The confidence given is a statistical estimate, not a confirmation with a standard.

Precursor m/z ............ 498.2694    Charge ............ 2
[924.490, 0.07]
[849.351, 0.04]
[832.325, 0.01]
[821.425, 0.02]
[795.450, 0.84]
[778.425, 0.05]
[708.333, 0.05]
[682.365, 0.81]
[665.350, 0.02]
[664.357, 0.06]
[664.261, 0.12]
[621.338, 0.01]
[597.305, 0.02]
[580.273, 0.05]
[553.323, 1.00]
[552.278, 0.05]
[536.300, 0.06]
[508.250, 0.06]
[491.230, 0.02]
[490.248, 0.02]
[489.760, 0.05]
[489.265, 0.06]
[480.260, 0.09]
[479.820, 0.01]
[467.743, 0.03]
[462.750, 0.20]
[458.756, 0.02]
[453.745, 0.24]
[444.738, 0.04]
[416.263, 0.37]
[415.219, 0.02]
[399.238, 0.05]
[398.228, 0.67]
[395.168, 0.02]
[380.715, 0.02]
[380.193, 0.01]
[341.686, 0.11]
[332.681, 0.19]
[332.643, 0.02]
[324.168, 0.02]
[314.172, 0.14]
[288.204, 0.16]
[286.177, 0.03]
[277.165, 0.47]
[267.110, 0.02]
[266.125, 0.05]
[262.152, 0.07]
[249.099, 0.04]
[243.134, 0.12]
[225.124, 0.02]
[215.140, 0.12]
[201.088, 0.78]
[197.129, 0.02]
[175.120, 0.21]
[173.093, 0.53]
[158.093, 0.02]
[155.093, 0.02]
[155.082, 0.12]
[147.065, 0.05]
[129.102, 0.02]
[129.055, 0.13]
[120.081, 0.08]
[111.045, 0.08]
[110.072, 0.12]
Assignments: 110.072 imm. H, 158.093 y1-NH3, 173.093 a2, 175.120 y1, 201.088 b2, 215.140 int EL-CO, 225.124 int EL-H2O, 243.134 int EL, 249.099 int EH-H2O, 266.125 int HQ, 267.110 int EH, 277.165 y4²⁺, 286.177 a3, 288.204 y2, 314.172 b3, 332.681 y5-H2O²⁺, 341.686 y5²⁺, 380.193 int LEH, 395.168 int EHQ, 398.228 y6²⁺, 399.238 y3-NH3, 416.263 y3, 453.745 y7-H2O²⁺, 462.750 y7²⁺, 489.265 p-H2O²⁺, 489.760 p-NH3²⁺, 508.250 int LEHQ, 536.300 y4-NH3, 552.278 a5, 553.323 y4, 580.273 b5, 664.357 y5-H2O, 682.365 y5, 708.333 b6, 778.425 y6-NH3, 795.450 y6, 821.425 b7, 924.490 y7
Hits:
- AELEHQLR, firm
Mods: none | Calculated mass: 994.5196 Da | Precursor mass error: +4.7 ppm | Protein match: Homer protein homolog 3 (HOMER3, Q9NSC5) | Location: 305-312 | Species: Homo sapiens | Precursor neutral mass: 994.524 Da | Order taken from the database: none

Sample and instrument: Sampled organism(s): Homo sapiens. Fragmentation = HCD.